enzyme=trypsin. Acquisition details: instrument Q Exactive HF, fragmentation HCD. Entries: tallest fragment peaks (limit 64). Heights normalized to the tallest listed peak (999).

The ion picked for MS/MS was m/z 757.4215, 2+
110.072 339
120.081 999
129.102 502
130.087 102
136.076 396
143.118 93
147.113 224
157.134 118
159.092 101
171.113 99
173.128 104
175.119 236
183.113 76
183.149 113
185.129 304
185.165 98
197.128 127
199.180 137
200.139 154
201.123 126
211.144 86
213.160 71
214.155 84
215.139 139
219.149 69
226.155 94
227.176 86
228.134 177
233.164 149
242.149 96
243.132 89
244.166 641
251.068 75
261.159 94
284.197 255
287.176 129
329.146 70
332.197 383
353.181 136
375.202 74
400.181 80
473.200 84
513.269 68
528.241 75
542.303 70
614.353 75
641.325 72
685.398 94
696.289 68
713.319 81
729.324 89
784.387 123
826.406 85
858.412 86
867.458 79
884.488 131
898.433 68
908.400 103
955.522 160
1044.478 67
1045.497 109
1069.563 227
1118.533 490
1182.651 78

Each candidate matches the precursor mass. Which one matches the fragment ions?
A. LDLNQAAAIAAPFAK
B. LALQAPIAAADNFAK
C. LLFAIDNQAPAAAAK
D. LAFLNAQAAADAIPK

The answer is D, LAFLNAQAAADAIPK.

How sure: 0.99
Marked peaks: 147.113 y1 | 244.166 y2 | 614.353 y6 | 884.488 y9 | 955.522 y10 | 1069.563 y11 | 1182.651 y12 | 185.129 b2 | 332.197 b3 | 129.102 y1-H2O | 130.087 y1-NH3 | 226.155 y2-H2O | 867.458 y9-NH3 | 542.303 b5-NH3 | 157.134 a2 | 329.146 internal-AAAD | 375.202 internal-FLN | 120.081 immonium F